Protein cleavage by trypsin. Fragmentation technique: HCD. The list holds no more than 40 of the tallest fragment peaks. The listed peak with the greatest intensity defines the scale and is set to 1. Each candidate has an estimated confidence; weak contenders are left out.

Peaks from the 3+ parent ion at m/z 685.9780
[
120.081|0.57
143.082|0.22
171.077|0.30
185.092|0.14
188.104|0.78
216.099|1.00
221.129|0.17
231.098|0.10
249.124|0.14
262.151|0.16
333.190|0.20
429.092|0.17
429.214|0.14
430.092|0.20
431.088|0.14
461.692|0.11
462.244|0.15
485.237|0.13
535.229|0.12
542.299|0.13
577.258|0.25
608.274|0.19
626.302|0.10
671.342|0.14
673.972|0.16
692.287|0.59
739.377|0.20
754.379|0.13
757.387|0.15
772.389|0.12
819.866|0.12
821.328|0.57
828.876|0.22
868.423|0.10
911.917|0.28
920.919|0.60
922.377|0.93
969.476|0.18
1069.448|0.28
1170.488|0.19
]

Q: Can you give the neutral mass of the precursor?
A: The m/z less the proton mass (1.00728), all multiplied by 3, is 2054.912 Da.

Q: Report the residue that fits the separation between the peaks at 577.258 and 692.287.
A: The interval measures 115.029 and matches aspartate (D), residue mass 115.027.

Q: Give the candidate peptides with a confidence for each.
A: NTPSPFIETFTEDDEASR
Match confidence: 99%
Alternatives: -

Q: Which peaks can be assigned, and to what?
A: 262.151 -> y2; 333.190 -> y3; 577.258 -> y5; 692.287 -> y6; 821.328 -> y7; 922.377 -> y8; 461.692 -> y8 2+; 1069.448 -> y9; 535.229 -> y9 2+; 1170.488 -> y10; 828.876 -> y14 2+; 920.919 -> y16 2+; 216.099 -> b2; 757.387 -> b7; 819.866 -> y14-H2O 2+; 911.917 -> y16-H2O 2+; 739.377 -> b7-H2O; 868.423 -> b8-H2O; 969.476 -> b9-H2O; 188.104 -> a2; 185.092 -> internal PS; 221.129 -> internal TF-CO; 231.098 -> internal ET; 249.124 -> internal TF; 429.214 -> internal PSPF; 542.299 -> internal PSPFI; 671.342 -> internal PSPFIE; 120.081 -> immonium F

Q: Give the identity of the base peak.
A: It is b2 at m/z 216.099: the first 2 residues (NT), charge 1+.